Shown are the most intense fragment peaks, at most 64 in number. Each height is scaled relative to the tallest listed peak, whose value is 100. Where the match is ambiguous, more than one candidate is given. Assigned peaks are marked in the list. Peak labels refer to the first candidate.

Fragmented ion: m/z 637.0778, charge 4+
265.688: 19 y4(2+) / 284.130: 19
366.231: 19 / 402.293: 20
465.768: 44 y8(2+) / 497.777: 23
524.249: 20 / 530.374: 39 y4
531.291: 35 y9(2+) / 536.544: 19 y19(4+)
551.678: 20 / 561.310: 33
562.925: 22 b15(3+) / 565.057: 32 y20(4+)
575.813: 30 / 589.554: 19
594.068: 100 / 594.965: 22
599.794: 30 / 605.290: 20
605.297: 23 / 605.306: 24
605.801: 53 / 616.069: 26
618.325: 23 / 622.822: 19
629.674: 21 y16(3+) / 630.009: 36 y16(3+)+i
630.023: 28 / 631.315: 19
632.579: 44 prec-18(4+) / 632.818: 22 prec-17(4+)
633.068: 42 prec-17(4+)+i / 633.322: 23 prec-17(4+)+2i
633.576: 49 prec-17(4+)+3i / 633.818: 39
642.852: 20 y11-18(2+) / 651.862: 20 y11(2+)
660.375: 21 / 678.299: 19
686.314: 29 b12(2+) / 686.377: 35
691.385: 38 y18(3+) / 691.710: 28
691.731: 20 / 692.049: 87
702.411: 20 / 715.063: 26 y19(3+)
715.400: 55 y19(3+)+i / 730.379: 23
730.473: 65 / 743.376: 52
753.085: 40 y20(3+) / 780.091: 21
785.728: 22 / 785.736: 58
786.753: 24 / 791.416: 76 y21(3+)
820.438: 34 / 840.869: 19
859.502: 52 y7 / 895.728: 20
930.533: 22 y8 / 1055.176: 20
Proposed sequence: (+42.01)-MDNAGKEREAVQLMAEAEKRVK (99%)
Mods: acetylation on the N-terminus
Molecular formula: C105H181N33O36S2
Precursor mass error: +1.3 ppm
Bond coverage: 11 of 21
Source protein: Beta-soluble NSF attachment protein (Napb, P28663)
Organism: Mus musculus
Neutral mass: 2544.282 Da

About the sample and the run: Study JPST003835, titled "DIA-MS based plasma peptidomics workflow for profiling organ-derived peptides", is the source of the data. The sample under study is from Mus musculus. Recorded for this sample: material: cerebellum; extract: endogenous peptide extract. The peptides were analyzed without enzymatic digestion. The spectra were recorded on timsTOF HT.